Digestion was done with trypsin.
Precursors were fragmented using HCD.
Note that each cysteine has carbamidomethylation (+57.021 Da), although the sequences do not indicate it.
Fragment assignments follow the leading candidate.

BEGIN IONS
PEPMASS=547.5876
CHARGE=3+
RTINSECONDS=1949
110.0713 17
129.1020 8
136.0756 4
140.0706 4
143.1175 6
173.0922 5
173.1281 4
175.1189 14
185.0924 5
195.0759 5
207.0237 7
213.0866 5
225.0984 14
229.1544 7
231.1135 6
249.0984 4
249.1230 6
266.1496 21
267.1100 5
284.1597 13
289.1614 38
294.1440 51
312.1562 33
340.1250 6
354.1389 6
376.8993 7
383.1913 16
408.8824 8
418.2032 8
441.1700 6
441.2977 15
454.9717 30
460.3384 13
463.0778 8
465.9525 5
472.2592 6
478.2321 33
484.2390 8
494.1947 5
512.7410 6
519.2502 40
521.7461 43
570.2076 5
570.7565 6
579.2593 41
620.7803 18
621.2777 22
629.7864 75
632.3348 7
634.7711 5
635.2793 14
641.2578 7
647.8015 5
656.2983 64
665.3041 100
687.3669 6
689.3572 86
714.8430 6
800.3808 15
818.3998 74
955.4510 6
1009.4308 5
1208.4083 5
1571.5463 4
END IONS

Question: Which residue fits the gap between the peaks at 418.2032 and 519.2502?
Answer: The interval measures 101.0470 and matches threonine (T), residue mass 101.0477.

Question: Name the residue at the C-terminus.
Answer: R (arginine).

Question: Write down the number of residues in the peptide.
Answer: It contains 15 residues.

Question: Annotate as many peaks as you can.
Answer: {"175.1189": "y1 +R", "289.1614": "y2 +N", "418.2032": "y3 +E", "519.2502": "y4 +T", "632.3348": "y5 +L", "689.3572": "y6 +G", "818.3998": "y7 +E", "955.4510": "y8 +H", "478.2321": "y8^2", "521.7461": "y9^2 +S", "579.2593": "y10^2 +D", "629.7864": "y11^2 +T", "665.3041": "y12^2 +A", "714.8430": "y13^2 +V", "213.0866": "b2 +(-17.03)-QT", "312.1562": "b3 +V", "383.1913": "b4 +A", "484.2390": "b5 +T", "800.3808": "y7-H2O", "512.7410": "y9-H2O^2", "620.7803": "y11-H2O^2", "621.2777": "y11-NH3^2", "656.2983": "y12-H2O^2", "195.0759": "b2-H2O", "294.1440": "b3-H2O", "185.0924": "a2", "284.1597": "a3", "173.0922": "internal AT", "225.0984": "internal SH", "249.0984": "internal HE-H2O", "267.1100": "internal HE", "340.1250": "internal DSH", "354.1389": "internal SHE", "441.1700": "internal TDSH", "110.0713": "H immonium"}

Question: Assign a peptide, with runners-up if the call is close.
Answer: (-17.03)-QTVATDSHEGLTENR, very strong, 99%